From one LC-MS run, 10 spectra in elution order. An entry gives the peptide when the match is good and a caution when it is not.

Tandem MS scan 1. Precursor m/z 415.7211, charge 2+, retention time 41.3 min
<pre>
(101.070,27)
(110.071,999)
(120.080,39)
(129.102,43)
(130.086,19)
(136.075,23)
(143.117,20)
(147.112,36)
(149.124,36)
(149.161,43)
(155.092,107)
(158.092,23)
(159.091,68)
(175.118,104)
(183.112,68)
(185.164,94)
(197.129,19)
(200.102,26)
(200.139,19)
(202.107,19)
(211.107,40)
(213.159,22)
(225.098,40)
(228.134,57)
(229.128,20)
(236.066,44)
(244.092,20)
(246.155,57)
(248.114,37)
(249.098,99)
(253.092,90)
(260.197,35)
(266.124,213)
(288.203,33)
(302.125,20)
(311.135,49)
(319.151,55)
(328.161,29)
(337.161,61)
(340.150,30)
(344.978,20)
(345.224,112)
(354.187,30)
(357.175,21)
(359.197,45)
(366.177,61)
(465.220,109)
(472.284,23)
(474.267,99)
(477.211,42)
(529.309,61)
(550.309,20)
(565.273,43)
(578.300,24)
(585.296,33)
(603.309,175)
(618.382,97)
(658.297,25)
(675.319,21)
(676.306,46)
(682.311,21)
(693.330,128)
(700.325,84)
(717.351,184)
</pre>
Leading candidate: LNEEVAR [99%]
Precursor error: -2.1 ppm; Organism: Homo sapiens; Precursor neutral mass: 829.428 Da; Peptide ends: one end was not made by the enzyme; Residues whose order the peaks leave open: none
Fragment matches:
158.092 y1-NH3
175.118 y1
200.139 a2
211.107 b2-NH3
228.134 b2
229.128 y2-NH3
246.155 y2
340.150 b3-NH3
345.224 y3
357.175 b3
474.267 y4
603.309 y5
700.325 y6-NH3
717.351 y6

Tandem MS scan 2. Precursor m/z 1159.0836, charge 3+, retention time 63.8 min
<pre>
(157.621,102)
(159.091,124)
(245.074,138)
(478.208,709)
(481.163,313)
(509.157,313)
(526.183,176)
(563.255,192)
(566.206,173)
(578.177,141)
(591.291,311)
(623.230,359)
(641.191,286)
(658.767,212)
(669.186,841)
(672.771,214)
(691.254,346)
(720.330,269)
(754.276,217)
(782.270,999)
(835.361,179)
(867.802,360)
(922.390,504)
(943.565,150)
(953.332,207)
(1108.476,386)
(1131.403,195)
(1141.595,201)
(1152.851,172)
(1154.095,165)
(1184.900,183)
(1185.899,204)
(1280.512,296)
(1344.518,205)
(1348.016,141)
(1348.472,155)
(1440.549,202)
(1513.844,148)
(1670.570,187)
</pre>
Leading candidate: C[+57.0215]GN[-17.0265]GHC[+57.0215]IPHDNVC[+57.0215]DDADDC[+57.0215]GDWSDELGC[+57.0215]NK [70%] or something unlisted [30%]
Precursor neutral mass: 3474.229 Da
Fragment matches:
159.091 Imm-W
245.074 DE internal
478.208 y4
481.163 a5
509.157 b5
563.255 PHDNV internal
566.206 b10²⁺
591.291 y5
623.230 b11²⁺
641.191 a6
669.186 b6
672.771 b12²⁺
720.330 y6
754.276 a7
782.270 b7
835.361 y7
867.802 b15²⁺
922.390 y8
1108.476 y9
1131.403 b10
1280.512 y11
1344.518 b12
1440.549 y12

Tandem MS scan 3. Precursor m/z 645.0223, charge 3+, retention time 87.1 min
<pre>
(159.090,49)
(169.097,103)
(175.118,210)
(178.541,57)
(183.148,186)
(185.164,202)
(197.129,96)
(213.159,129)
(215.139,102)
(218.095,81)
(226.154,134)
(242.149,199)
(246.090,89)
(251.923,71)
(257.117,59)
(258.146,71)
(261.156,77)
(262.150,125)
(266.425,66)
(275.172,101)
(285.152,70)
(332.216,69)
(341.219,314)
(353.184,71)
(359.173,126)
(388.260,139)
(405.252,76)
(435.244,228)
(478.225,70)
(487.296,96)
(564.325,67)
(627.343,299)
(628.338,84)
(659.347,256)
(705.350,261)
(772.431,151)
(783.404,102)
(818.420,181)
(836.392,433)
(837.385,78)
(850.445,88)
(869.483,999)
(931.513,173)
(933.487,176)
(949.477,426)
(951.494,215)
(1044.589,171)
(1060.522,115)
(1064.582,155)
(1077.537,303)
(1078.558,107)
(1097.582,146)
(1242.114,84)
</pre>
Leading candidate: PAPKPVMETIPLGDLQAR [90%]
Precursor error: -2.7 ppm; Organism: Homo sapiens; Precursor neutral mass: 1932.045 Da; Residues whose order the peaks leave open: P1-A2, P3-E8, G13-D14, L15-A17
Fragment matches:
169.097 b2
175.118 y1
435.244 y8²⁺
487.296 y4
659.347 y6
772.431 y7
850.445 b8
869.483 y8
933.487 b9-H2O
951.494 b9
1064.582 b10

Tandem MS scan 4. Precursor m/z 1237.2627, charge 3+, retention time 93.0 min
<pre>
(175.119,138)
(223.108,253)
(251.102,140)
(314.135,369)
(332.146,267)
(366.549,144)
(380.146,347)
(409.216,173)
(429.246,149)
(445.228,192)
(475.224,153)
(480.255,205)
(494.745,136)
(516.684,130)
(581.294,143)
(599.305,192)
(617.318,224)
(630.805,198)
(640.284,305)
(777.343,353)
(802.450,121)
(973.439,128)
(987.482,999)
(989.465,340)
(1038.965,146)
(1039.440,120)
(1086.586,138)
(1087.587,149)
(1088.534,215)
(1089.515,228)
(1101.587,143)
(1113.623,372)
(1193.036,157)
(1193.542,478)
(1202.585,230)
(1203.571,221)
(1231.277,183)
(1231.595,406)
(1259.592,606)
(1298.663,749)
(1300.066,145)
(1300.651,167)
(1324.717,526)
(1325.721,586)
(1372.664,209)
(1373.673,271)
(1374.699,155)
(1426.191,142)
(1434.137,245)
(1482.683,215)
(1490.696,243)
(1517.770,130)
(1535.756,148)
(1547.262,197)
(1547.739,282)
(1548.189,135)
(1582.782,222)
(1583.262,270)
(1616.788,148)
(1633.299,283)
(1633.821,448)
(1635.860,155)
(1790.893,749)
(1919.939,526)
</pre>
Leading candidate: TTELTALLNRPNPPDVN[+0.9840]C[+57.0215]SDQLGNTPLHC[+57.0215]AAYR [70%] or TTELTALLNRPNPPDVNC[+57.0215]SDQ[+0.9840]LGNTPLHC[+57.0215]AAYR [10%] or something unlisted [20%]
Organism: Homo sapiens; Precursor neutral mass: 3708.766 Da
Fragment matches, taking the likeliest candidate:
175.119 y1
314.135 b3-H2O
332.146 b3
409.216 y3
445.228 b4
480.255 y4
599.305 b6-H2O
617.318 b6
640.284 y5
777.343 y6
987.482 y8
1038.965 y18²⁺
1088.534 y9
1113.623 b10
1193.542 y21²⁺
1202.585 y10
1203.571 y32³⁺
1231.277 precursor-H2O³⁺
1231.595 precursor-NH3³⁺
1259.592 y11
1324.717 b12
1325.721 b12 iso1
1372.664 y12
1373.673 y12 iso1
1434.137 y25²⁺
1490.696 y26²⁺
1535.756 b28²⁺
1547.262 y27²⁺
1582.782 y28²⁺
1633.299 y29²⁺

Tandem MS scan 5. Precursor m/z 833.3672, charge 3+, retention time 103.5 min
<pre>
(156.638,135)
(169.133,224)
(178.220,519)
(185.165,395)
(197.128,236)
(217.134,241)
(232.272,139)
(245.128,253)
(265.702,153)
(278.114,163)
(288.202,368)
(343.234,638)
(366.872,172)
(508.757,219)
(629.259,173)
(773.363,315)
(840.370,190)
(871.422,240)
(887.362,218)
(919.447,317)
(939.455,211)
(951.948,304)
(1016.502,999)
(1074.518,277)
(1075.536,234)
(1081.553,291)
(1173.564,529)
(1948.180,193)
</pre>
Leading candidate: DGMEYPFIGEGEPHVDGEPGD[-18.0106]LR [20%] or DGMEYPFIGEGEPHVD[-18.0106]GEPGDLR [15%] or something unlisted [65%]
Precursor neutral mass: 2497.080 Da
Fragment matches, taking the likeliest candidate:
288.202 y2
773.363 y15²⁺
840.370 y8
887.362 b16²⁺
939.455 y9
951.948 y18²⁺
1173.564 y11

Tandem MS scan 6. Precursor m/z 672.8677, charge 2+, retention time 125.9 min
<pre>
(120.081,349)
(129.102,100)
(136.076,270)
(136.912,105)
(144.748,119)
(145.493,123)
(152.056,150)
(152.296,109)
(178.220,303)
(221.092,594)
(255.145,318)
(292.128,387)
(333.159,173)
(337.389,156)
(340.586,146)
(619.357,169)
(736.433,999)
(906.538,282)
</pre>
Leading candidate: YGAFGLPITVAHV [90%]
Precursor error: -2.2 ppm; Organism: Homo sapiens; Precursor neutral mass: 1343.721 Da; Peptide ends: one end was not made by the enzyme; Residues whose order the peaks leave open: Y1-G2, G5-L6, P7-A11, H12-V13
Fragment matches:
120.081 Imm-F
136.076 Imm-Y
221.092 b2
255.145 y2
292.128 b3
619.357 PITVAH internal
736.433 y7
906.538 y9

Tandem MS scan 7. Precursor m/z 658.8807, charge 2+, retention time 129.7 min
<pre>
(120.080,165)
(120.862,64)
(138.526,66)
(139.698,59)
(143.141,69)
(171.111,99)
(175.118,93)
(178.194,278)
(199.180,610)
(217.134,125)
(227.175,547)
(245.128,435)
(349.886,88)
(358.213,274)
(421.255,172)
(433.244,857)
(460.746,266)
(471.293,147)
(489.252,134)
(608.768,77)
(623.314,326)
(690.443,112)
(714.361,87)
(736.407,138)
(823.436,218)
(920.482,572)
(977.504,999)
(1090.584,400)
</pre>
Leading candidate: LLLGPSISDVFR [99%]
Precursor error: -2.4 ppm; Organism: Homo sapiens; Precursor neutral mass: 1315.747 Da; Peptide ends: one end was not made by the enzyme; Residues whose order the peaks leave open: S8-D9, V10-F11
Fragment matches:
120.080 Imm-F
171.111 LG internal
175.118 y1
199.180 a2
227.175 b2
421.255 y3
460.746 y8²⁺
489.252 y9²⁺
623.314 y5
736.407 y6
823.436 y7
920.482 y8
977.504 y9
1090.584 y10

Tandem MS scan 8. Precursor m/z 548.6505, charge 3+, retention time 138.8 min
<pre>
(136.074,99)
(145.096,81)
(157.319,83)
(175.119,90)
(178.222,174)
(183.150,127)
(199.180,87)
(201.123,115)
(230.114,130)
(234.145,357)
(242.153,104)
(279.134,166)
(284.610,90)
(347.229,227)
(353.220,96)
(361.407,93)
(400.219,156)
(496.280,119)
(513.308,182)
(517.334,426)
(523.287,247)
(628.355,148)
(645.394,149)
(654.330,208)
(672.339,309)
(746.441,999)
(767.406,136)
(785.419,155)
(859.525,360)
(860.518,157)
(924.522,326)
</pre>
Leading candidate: PLAATSMLITQGLISK [99%]
Precursor error: -1.9 ppm; Organism: Homo sapiens; Precursor neutral mass: 1642.930 Da; Peptide ends: one end was not made by the enzyme; Residues whose order the peaks leave open: P1-A4, T5-M7, G12-L13, S15-K16
Fragment matches:
183.150 a2
201.123 IS internal
230.114 TQ internal
234.145 y2
347.229 y3
353.220 b4
400.219 ITQG internal
517.334 y5
523.287 b6-H2O
645.394 y6
654.330 b7-H2O
672.339 b7
746.441 y7
767.406 b8-H2O
785.419 b8
859.525 y8

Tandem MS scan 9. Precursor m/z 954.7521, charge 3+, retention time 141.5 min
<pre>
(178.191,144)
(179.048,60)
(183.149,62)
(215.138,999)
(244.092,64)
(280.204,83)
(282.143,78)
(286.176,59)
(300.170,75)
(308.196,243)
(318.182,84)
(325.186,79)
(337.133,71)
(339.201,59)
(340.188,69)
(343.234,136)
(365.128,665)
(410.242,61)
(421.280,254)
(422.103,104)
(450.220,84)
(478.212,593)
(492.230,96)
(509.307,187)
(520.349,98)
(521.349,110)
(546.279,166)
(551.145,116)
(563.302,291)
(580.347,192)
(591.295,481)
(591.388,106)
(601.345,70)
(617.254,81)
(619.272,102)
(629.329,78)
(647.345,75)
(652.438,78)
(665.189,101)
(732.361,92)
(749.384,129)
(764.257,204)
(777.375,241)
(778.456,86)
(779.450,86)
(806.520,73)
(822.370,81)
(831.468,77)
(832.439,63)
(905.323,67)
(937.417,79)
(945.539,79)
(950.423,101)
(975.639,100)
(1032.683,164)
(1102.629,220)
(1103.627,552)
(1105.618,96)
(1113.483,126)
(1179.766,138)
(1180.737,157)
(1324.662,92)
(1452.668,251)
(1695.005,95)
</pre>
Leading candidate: C[+39.9949]DYENVPTTVFTPLEYGAC[+57.0215]GLSEEK [40%] or something unlisted [60%]
Precursor neutral mass: 2861.234 Da
Fragment matches:
422.103 b3
492.230 y4
551.145 b4
665.189 b5
764.257 b6
822.370 y7
950.423 y9
1113.483 y10
1452.668 y13

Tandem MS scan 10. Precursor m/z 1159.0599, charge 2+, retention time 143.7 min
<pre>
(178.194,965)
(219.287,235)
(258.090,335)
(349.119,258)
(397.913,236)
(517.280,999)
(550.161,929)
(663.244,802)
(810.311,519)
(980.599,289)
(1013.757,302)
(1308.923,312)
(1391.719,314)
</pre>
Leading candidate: C[+57.0215]YDQ[-17.0265]LFVQWDLLHVPC[+57.0215]LK [35%] or something unlisted [65%]
Precursor neutral mass: 2316.105 Da
Fragment matches:
258.090 PC[+57.0215] internal
517.280 y4
550.161 b4
663.244 b5
810.311 b6
1391.719 y11-NH3

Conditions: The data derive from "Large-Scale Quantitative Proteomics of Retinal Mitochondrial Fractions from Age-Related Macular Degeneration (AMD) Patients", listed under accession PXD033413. This sample is of Homo sapiens origin. Sample conditions: material: retinal pigment epithelium, organelle-enriched fraction; clinical group: no AMD (Minnesota Grading System stage 1). Proteins were cut into peptides with trypsin. Analysis was carried out on Orbitrap Fusion Lumos.